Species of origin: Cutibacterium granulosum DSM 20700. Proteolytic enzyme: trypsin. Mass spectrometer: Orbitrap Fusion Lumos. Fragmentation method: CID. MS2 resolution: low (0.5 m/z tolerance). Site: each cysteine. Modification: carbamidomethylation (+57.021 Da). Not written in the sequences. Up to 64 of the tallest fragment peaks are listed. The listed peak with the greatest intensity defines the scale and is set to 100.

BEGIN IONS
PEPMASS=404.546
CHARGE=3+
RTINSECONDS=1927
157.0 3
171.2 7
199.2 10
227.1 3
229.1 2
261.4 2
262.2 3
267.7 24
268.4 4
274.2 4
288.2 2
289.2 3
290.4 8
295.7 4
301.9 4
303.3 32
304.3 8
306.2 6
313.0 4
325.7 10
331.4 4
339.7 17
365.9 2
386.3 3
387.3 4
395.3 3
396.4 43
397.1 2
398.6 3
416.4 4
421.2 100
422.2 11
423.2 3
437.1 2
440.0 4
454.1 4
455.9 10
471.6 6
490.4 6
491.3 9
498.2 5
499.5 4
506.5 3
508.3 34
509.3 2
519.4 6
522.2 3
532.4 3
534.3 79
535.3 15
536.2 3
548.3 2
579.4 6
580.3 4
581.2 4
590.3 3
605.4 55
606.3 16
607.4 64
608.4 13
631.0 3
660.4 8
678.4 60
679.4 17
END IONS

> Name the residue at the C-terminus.
Arginine, written R.

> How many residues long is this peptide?
11 amino acid residues.

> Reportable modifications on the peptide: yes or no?
No, none to report.

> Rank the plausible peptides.
- EHAVAVALDMR [almost certain, 99%]

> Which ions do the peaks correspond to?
{"y4++": 267.7, "y2-H2O": 288.2, "y2-NH3": 289.2, "y5++": 303.3, "y2": 306.2, "b7++": 339.7, "b8++": 396.4, "y3": 421.2, "y3 iso1": 422.2, "b5": 508.3, "b5 iso1": 509.3, "y4": 534.3, "y4 iso1": 535.3, "y5": 605.4, "y5 iso1": 606.3, "b6": 607.4, "b6 iso1": 608.4, "b7": 678.4, "b7 iso1": 679.4}

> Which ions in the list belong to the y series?
y2, y3, y4 and y5.

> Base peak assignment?
The m/z 421.2 peak is y3, meaning the last 3 residues (DMR), charge 1+.